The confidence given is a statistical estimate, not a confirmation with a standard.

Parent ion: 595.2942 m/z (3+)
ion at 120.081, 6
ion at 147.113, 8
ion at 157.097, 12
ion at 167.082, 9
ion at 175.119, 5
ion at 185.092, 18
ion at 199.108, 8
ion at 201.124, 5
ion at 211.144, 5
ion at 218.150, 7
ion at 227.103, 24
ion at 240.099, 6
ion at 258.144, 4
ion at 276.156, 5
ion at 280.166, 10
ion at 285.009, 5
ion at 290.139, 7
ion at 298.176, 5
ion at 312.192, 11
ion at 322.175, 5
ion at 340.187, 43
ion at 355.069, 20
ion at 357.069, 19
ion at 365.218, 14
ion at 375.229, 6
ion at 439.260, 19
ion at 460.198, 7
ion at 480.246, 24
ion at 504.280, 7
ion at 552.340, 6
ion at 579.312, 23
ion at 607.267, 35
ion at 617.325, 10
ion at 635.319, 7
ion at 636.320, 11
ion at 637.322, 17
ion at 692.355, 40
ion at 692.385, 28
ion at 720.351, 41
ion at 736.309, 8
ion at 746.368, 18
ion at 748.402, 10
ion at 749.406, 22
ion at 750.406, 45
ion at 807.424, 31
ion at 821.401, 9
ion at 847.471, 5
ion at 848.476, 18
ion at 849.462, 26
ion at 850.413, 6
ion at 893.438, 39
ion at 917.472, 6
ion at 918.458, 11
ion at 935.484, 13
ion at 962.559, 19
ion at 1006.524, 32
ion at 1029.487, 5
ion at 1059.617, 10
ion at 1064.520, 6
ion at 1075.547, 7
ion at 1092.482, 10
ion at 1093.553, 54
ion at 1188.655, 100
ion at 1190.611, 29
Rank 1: GMRDFIEQDLVDFAK [almost certain, 99%]
PTMs: none | Formula: C79H122N20O25S | Theoretical neutral mass: 1782.8611 Da | Precursor error: -0.2 ppm | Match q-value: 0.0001 | Protein: Large ribosomal subunit protein mL43 (LOC113492302, A0A7E5VB92) | Location: 44-58 | Measured neutral mass: 1782.861 Da | Order not fixed by the main ion series: G1-D4
Fragment matches:
| m/z | ion |
|---|---|
| 120.08 | imm. F |
| 147.11 | y1 |
| 201.12 | y2-NH3 |
| 218.15 | y2 |
| 365.22 | y3 |
| 460.20 | b4 |
| 480.25 | y4 |
| 579.31 | y5 |
| 607.27 | b5 |
| 692.36 | a6 |
| 720.35 | b6 |
| 807.42 | y7 |
| 917.47 | y8-H2O |
| 918.46 | y8-NH3 |
| 935.48 | y8 |
| 1064.52 | y9 |
| 1092.48 | b9 |

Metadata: The study's record names Spodoptera frugiperda and Trichoplusia ni. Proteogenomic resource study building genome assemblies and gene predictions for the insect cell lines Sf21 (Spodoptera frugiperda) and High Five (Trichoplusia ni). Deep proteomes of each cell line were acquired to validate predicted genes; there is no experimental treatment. Conditions of this sample: strain: High Five; material: cells; extract: tryptic peptides, high pH reversed-phase prefractionated; method: MaxQuant Andromeda peak list, HCD FTMS. Proteolysis was carried out with trypsin. Fragments with a clear isotope pattern were recalculated as singly charged ions.